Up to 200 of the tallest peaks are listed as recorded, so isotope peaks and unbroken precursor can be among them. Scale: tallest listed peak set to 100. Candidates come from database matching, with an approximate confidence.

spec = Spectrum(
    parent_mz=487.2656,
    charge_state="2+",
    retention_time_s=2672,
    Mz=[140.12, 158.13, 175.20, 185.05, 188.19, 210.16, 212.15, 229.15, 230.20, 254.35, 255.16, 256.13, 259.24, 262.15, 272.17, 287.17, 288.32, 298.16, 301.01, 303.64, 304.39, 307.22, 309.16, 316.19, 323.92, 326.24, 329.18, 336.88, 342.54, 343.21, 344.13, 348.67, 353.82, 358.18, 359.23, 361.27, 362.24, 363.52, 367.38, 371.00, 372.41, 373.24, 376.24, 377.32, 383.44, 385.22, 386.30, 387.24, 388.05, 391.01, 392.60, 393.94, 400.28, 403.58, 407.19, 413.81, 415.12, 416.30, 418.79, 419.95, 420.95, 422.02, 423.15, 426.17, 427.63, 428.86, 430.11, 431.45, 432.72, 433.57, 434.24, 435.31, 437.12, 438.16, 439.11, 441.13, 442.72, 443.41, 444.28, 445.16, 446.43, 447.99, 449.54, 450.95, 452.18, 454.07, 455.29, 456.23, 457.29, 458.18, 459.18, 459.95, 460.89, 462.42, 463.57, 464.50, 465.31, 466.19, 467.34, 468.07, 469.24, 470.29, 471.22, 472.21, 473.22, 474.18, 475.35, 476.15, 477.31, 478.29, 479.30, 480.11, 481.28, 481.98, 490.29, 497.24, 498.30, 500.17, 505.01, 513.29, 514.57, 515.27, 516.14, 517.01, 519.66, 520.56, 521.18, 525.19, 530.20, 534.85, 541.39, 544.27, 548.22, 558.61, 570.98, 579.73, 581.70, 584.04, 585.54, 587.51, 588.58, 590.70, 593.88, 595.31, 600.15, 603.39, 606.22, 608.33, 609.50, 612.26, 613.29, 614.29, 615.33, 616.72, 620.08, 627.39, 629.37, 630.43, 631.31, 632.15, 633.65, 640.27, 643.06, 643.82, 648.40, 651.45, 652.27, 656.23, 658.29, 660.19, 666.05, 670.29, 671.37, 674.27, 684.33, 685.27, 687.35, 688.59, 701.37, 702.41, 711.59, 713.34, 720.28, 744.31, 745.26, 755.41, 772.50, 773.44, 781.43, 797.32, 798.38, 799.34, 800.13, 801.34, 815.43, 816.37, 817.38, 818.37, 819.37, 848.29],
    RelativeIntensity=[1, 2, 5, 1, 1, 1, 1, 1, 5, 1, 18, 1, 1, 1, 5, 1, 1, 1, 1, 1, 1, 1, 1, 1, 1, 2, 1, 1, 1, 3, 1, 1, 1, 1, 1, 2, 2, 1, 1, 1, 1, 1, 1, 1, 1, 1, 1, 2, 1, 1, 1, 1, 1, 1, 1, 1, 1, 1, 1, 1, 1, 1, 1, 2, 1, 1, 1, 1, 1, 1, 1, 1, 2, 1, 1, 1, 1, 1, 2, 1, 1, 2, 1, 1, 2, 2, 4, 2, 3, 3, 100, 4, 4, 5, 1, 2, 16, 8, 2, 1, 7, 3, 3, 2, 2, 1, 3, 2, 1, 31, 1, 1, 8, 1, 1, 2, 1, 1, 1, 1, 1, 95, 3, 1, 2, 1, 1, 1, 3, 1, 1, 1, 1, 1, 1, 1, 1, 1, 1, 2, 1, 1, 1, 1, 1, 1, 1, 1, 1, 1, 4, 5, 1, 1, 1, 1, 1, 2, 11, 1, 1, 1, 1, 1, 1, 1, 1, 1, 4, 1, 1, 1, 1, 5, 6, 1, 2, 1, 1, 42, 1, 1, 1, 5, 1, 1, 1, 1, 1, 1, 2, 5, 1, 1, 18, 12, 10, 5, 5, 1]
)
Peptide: [TMT6plex]-GGDATAPR, 99%
PTMs: a TMT 6/10/11-plex tag on the N-terminus
Molecular formula: C37[13C]4H69N12[15N]O14
Monoisotopic mass: 972.5191 Da
Error: -2.6 ppm
Explained intensity: 55%
Cleavages seen: 6 of 7
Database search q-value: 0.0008
Measured neutral mass: 972.517 Da
Termini: one end was not made by the enzyme
Order taken from the database: G2-D3
Labelled peaks:
mz,ion
158.13,y1-NH3
175.20,y1
255.16,y2-NH3
272.17,y2
343.21,y3
426.17,y4-H2O
459.18,b3
478.29,parent-H2O++
497.24,y5-H2O
498.30,y5-H2O isotope
515.27,y5
516.14,y5 isotope
530.20,b4
631.31,b5
632.15,b5 isotope
684.33,b6-H2O
685.27,b6-H2O isotope
687.35,y7
702.41,b6
799.34,b7

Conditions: The biological material was derived from Rattus norvegicus. The sample: strain: Han Wistar (RjHan:WI); time: 12 weeks on diet; diet: CDAA and CSAA animals mixed in one TMT plex. Proteolysis: trypsin. MS/MS on Orbitrap Fusion Lumos, fragmentation by CID. Fragments were measured at unit resolution, so match them within 0.5 m/z.